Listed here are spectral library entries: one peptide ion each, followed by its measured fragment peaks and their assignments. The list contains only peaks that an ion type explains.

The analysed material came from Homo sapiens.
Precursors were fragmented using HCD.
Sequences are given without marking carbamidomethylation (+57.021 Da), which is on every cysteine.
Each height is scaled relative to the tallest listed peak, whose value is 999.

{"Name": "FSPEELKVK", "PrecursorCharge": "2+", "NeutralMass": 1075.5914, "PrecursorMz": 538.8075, "mass_to_charge": [120.082,129.103,130.087,147.114,157.098,185.093,199.109,207.114,227.105,228.171,235.109,242.188,246.182,356.148,356.270,374.278,412.749,421.755,465.271,469.234,487.362,529.796,616.409,727.443,728.426,745.447,842.503,929.535], "int": [461,301,94,105,19,15,149,451,185,19,204,48,73,161,16,68,121,999,110,95,77,19,193,19,16,213,438,59], "ion": ["F immonium","y1-H2O","y1-NH3","y1","internal-SP-CO","internal-SP","internal-PE-CO","a2","internal-PE","y2-H2O","b2","internal-LK","y2","internal-PEE","y3-H2O","y3","y7-H2O^2","y7^2","y8^2","internal-PEEL","y4","p-H2O^2","y5","y6-H2O","y6-NH3","y6","y7","y8"]}
ID confidence: firm

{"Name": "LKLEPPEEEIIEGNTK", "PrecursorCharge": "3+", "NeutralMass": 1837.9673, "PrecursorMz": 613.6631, "mass_to_charge": [129.102,130.086,147.113,195.113,199.108,215.139,227.102,230.150,241.081,242.186,243.134,248.160,259.092,324.155,331.179,337.259,345.174,353.218,355.270,356.145,362.204,371.230,401.214,419.224,453.197,466.303,484.313,485.188,530.257,533.277,548.267,581.368,582.240,629.811,643.342,644.331,661.351,669.331,678.336,695.320,774.436,807.462,903.476,936.505,1032.521,1047.536,1065.545,1178.629], "int": [269,35,65,95,42,92,85,41,63,84,116,140,77,117,61,34,35,64,39,78,49,84,39,560,187,56,217,72,187,67,736,98,318,50,55,45,999,71,239,121,278,134,118,149,73,76,423,134], "ion": ["y1-H2O","y1-NH3","y1","internal-PP","internal-EP-CO","internal-LE-CO","internal-EP","y2-H2O","internal-EE-H2O","b2","internal-LE","y2","internal-EE","internal-EPP","y6^2","b3-H2O","y3-NH3","internal-KLE-H2O","b3","internal-PEE","y3","internal-KLE","y4-H2O","y4","internal-EPPE","b4-H2O","b4","internal-PEEE","y5-H2O","b9^2","y5","b5","internal-PPEEE","y11^2","y6-H2O","y6-NH3","y6","y12-H2O^2","y12^2","internal-PPEEEI","y7","b7","y8","b8","y9","b9-H2O","b9","b10"]}
ID confidence: firm

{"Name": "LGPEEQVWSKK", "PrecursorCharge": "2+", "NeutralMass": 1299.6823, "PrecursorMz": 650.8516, "mass_to_charge": [127.087,129.103,130.087,147.113,155.082,159.092,171.114,198.123,199.109,216.135,227.103,257.199,275.208,284.126,356.145,362.243,484.204,530.312,548.324,565.798,583.274,594.308,642.344,647.389,758.426,775.445,886.479,904.488,1033.539,1130.583,1187.618], "int": [179,756,241,379,167,278,72,38,289,376,341,45,96,87,323,392,160,77,594,999,74,804,55,315,69,206,77,650,446,173,69], "ion": ["internal-GP-CO","y1-H2O","y1-NH3","y1","internal-GP","W immonium","b2","internal-SK-H2O","internal-PE-CO","internal-SK","internal-PE","y2-H2O","y2","internal-GPE","internal-PEE","y3","internal-PEEQ","y4-H2O","y4","y9^2","internal-PEEQV","y10^2","p-NH3^2","y5","y6-NH3","y6","y7-H2O","y7","y8","y9","y10"]}
ID confidence: firm